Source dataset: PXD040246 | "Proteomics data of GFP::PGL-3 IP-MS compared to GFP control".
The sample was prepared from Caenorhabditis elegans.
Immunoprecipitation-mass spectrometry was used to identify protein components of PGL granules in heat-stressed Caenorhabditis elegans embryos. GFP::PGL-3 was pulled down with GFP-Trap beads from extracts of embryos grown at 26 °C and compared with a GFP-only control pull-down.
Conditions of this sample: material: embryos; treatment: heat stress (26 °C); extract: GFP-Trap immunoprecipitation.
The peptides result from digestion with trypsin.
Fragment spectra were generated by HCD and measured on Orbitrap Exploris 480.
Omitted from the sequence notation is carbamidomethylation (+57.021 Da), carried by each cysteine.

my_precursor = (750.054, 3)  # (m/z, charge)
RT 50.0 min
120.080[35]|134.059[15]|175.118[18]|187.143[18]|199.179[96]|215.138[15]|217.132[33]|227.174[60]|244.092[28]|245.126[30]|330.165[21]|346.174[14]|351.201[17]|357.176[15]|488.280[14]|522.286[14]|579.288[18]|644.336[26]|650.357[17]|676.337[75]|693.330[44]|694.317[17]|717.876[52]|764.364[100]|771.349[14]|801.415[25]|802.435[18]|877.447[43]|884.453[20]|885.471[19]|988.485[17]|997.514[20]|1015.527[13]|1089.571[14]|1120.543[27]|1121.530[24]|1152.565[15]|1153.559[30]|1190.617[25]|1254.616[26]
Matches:
1. IIETTQDLTLDQLANNNGFK | 0.90
PTMs: none
Molecular formula: C97H158N26O35
Theoretical neutral mass: 2247.1383 Da
Backbone bonds with an ion: 8 of 19
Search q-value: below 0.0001
Neutral mass: 2247.140 Da
Order not shown by the fragments: E3-T9, D11-Q12, G18-K20
Ion assignments:
| m/z | ion |
|---|---|
| 120.080 | immonium F |
| 187.143 | int LT-28 |
| 199.179 | a2 |
| 215.138 | int LT |
| 227.174 | b2 |
| 244.092 | int QD |
| 330.165 | int DLT |
| 351.201 | y3 |
| 357.176 | int QDL |
| 579.288 | y5 |
| 693.330 | y6 |
| 764.364 | y7 |
| 877.447 | y8 |
| 988.485 | y9-17 |
| 997.514 | b9-18 |
| 1015.527 | b9 |
| 1120.543 | y10 |